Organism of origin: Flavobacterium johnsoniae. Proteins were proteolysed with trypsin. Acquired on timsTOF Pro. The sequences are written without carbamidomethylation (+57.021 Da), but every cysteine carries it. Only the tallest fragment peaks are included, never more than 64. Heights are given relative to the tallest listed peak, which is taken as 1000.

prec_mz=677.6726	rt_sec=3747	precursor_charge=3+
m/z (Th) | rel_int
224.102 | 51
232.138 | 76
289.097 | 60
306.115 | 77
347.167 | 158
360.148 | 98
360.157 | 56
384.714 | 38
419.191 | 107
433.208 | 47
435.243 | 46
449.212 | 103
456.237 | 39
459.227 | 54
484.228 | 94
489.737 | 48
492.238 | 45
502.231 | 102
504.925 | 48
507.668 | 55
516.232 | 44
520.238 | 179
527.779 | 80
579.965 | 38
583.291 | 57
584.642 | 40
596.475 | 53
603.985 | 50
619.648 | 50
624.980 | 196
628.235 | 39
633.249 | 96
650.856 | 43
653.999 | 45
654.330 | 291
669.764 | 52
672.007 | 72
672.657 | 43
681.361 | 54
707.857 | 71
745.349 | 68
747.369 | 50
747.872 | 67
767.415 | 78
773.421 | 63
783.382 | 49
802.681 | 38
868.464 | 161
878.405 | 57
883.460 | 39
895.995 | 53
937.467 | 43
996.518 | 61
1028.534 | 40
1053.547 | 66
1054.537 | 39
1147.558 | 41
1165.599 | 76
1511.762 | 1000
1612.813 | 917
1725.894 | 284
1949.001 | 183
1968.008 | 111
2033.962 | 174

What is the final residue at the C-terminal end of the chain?
It is arginine (R).

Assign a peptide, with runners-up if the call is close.
ASM[Oxidation]ITPDFVGQTIAVHN[Deamidated]GR (98%)

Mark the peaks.
232.138: y2, 347.167: y3, 484.228: y4, 583.291: y5, 654.330: y6, 767.415: y7, 868.464: y8, 996.518: y9, 1053.547: y10, 707.857: y13^2+, 1511.762: y14, 1612.813: y15, 1725.894: y16, 624.980: y17^3+, 306.115: b3, 419.191: b4, 520.238: b5, 747.369: y14-18^2+, 747.872: y14-17^2+, 502.231: b5-18, 672.007: p-17^3+, 360.157: int(PDF), 459.227: int(M[Oxidation]ITP)